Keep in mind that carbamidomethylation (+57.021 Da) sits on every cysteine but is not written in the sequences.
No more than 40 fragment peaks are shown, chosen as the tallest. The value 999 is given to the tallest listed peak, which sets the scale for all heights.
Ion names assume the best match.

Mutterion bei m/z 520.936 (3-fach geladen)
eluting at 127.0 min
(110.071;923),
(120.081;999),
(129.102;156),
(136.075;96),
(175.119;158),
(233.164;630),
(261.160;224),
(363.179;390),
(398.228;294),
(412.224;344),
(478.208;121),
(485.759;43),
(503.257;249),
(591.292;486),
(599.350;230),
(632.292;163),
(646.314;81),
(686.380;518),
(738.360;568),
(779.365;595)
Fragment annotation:
| m/z | ion |
|---|---|
| 175.119 | y1 |
| 363.179 | y3 |
| 478.208 | y4 |
| 591.292 | y5 |
| 738.360 | y6 |
| 646.314 | y11++ |
| 599.350 | b5 |
| 686.380 | b6 |
| 412.224 | b7++ |
| 485.759 | b8++ |
| 233.164 | int. FI-CO |
| 261.160 | int. FI |
| 110.071 | imm H |
| 120.081 | imm F |
Peptide: RLSIESHFIDGMR, 0.99
Intensity explained: 79% | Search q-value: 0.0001 | Protein: Acetylglutamate kinase (argB, P59300) | Protein positions: 78-90 | Organism: Pseudomonas putida | Order taken from the database: R1-L2, S3-E5, G11-M12

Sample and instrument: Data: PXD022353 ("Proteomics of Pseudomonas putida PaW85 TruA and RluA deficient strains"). The sample was taken from Pseudomonas putida KT2440. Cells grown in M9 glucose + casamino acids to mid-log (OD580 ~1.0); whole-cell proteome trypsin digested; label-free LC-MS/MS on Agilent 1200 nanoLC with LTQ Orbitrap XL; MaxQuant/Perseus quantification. The sample: strain: PaW85 (KT2440 isogenic); material: whole cells; genotype: wild type; medium: M9 glucose + casamino acids; time: mid-log phase. Digestion: trypsin. Instrument = LTQ Orbitrap XL.